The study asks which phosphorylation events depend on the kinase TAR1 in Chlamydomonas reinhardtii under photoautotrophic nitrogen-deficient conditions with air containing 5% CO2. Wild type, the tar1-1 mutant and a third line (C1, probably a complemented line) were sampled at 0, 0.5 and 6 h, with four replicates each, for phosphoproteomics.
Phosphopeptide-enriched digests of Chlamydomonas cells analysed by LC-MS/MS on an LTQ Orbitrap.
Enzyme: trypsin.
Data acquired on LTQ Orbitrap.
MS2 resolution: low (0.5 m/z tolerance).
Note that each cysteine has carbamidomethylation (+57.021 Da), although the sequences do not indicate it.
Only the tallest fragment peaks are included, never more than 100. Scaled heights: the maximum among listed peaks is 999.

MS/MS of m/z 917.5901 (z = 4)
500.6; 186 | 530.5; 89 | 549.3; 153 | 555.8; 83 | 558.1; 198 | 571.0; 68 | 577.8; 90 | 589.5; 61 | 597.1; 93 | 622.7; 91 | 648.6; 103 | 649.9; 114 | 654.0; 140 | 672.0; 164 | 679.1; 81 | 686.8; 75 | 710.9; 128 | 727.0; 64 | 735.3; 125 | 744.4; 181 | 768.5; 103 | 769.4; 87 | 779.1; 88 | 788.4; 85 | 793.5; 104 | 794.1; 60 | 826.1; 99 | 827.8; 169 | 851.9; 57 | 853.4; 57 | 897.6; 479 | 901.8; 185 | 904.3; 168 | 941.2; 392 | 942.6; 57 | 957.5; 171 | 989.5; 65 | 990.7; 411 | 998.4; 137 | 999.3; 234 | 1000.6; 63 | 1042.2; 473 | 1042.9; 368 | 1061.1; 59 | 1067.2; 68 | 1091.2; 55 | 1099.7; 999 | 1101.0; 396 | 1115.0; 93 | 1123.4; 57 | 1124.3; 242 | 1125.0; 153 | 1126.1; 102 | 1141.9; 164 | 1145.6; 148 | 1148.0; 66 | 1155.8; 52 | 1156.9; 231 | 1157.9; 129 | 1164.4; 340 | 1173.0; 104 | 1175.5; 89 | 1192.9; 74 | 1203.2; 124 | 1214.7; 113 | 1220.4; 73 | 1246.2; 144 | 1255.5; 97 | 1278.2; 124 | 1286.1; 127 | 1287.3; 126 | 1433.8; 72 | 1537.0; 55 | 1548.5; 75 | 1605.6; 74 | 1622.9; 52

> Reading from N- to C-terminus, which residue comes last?
Lysine [K].

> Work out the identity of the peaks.
549.3 (b10^2+), 686.8 (b13-H3PO4^2+), 710.9 (y13^2+), 744.4 (b14-H3PO4^2+), 768.5 (y14^2+ or y8-NH3), 793.5 (b14^2+), 826.1 (y15^2+), 941.2 (y17^2+), 989.5 (y18-H2O^2+), 998.4 (y18^2+), 1000.6 (b18-H2O^2+), 1042.2 (y19^2+), 1099.7 (y20^2+), 1124.3 (b20^2+ or y31-H3PO4^3+), 1148.0 (y32-H3PO4^3+), 1156.9 (y31^3+), 1173.0 (b21-H2O^2+), 1286.1 (y23^2+), 1605.6 (b29-H3PO4^2+)

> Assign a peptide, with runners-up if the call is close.
KAAAKDDS[Phospho]DDDEEDSDDDDDDEDM[Oxidation]EEAKPAAAK (confidence 0.98)

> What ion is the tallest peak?
The peak at m/z 1099.7 is y20^2+: the last 20 residues (DSDDDDDDEDMEEAKPAAAK), charge 2+.

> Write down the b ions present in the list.
b10 and b14.